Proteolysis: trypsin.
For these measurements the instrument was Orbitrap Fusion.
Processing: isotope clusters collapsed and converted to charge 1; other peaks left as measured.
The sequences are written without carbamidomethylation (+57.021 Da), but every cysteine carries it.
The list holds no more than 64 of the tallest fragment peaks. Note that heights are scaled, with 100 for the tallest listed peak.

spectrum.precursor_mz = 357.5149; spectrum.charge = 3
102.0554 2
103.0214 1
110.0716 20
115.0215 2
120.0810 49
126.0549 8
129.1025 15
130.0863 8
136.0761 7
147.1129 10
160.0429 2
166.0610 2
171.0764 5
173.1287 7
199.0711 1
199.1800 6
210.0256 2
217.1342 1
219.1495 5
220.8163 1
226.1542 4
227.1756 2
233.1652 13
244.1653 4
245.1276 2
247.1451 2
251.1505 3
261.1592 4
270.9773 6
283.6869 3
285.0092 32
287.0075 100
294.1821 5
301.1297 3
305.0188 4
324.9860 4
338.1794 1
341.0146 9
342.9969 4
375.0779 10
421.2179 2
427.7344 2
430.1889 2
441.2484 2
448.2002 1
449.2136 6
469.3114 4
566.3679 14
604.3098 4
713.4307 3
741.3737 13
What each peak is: immonium F (120.0810) | immonium H (110.0716) | y1-H2O (129.1025) | y5 (741.3737) | y1 (147.1129) | y1-NH3 (130.0863) | immonium Y (136.0761) | b4-H2O (449.2136) | y2 (294.1821) | y4 (604.3098) | a1 (102.0554) | y3 (441.2484) | y6^2 (427.7344) | internal-HYF (448.2002) | b2-H2O (199.0711)
Sequence: ESLHYFFK 0.99
Mods: none
Elemental formula: C53H71N11O13
Mass error: -0.4 ppm
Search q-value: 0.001
Order not fixed by the main ion series: E1-S2